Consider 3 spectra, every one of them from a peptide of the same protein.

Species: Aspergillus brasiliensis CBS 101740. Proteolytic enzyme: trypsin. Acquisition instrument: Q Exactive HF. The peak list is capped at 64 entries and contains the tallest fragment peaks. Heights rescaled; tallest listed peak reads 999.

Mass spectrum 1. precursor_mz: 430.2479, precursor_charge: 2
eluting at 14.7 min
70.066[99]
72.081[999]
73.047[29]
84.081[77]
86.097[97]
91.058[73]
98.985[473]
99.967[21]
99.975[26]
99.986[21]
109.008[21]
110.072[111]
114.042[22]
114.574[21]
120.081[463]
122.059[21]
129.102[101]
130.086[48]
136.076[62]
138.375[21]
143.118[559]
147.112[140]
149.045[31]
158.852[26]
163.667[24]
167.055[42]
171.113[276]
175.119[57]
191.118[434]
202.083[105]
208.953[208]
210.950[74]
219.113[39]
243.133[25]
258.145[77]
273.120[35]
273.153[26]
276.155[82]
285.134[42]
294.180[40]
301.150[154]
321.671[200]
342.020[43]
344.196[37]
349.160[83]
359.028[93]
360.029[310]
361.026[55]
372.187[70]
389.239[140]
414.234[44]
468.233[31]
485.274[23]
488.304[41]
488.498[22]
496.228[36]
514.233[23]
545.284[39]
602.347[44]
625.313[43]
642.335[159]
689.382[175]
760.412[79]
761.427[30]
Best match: VASNVLEK (firm, 99%)
What each peak is: [(72.081, "immonium V"), (143.118, "a2"), (171.113, "b2"), (689.382, "y6"), (301.150, "internal-SNV"), (147.112, "y1"), (389.239, "y3"), (129.102, "y1-H2O"), (86.097, "immonium L/I"), (276.155, "y2"), (760.412, "y7"), (84.081, "immonium K-NH3"), (258.145, "b3"), (372.187, "b4"), (130.086, "y1-NH3"), (414.234, "internal-SNVL"), (602.347, "y5"), (488.304, "y4"), (273.120, "internal-ASN")]

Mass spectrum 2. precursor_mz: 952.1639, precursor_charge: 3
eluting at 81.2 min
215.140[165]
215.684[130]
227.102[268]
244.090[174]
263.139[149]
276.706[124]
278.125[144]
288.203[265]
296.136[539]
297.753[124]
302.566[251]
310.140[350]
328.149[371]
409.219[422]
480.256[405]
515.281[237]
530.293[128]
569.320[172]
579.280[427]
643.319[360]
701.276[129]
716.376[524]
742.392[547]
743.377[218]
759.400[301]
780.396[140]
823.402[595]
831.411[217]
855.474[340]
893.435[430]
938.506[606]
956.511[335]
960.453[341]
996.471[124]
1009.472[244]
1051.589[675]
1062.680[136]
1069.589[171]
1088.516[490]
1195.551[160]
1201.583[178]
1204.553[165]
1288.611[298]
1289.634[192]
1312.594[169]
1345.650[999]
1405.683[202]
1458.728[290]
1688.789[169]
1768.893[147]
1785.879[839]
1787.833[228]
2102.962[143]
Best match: ASHLAYVLTIPETIGSIQEDFGLHSR (firm, 99%)
What each peak is: [(1345.650, "y12"), (1785.879, "y16"), (1051.589, "b10-H2O"), (938.506, "b9-H2O"), (742.392, "b7"), (296.136, "b3"), (716.376, "y6"), (1088.516, "y9"), (893.435, "y16²⁺"), (409.219, "b4"), (480.256, "b5"), (328.149, "internal-PET"), (643.319, "b6"), (310.140, "internal-PET-H2O"), (960.453, "y8"), (855.474, "b8"), (956.511, "b9"), (1288.611, "y11"), (1458.728, "y13"), (227.102, "internal-PE"), (831.411, "y7"), (1201.583, "y10"), (569.320, "y5"), (1069.589, "b10"), (215.140, "internal-LT"), (263.139, "internal-YV"), (278.125, "b3-H2O"), (780.396, "y14²⁺")]

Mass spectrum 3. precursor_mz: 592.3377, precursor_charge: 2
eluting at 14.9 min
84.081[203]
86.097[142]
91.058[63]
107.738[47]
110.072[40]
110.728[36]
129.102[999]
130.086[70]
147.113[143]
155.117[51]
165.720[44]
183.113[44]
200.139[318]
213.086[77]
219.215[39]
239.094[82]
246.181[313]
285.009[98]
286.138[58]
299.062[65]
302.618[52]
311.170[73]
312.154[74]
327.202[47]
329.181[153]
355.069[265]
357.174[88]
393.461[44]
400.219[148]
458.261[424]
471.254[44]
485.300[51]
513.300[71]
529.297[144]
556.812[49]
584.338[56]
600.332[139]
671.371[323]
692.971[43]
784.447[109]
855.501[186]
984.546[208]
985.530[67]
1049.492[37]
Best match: AKEAIAAAPDVK (firm, 99%)
What each peak is: [(129.102, "y1-H2O"), (458.261, "y4"), (671.371, "y7"), (200.139, "b2"), (246.181, "y2"), (984.546, "y10"), (84.081, "immonium K-NH3"), (855.501, "y9"), (329.181, "b3"), (400.219, "b4"), (529.297, "y5"), (147.113, "y1"), (86.097, "immonium L/I"), (600.332, "y6"), (784.447, "y8"), (213.086, "internal-PD"), (312.154, "b3-NH3"), (311.170, "b3-H2O"), (513.300, "b5"), (130.086, "y1-NH3"), (584.338, "b6"), (556.812, "y11²⁺"), (327.202, "internal-AIAA"), (183.113, "b2-NH3")]

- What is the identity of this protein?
  BTB domain transcription factor (ASPBRDRAFT_178093, A0A1L9UKB6).

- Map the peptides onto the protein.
  AKEAIAAAPDVK (210-221), VASNVLEK (368-375), ASHLAYVLTIPETIGSIQEDFGLHSR (497-522).

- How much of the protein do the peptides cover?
  covered=46; length=649 residues; coverage=7%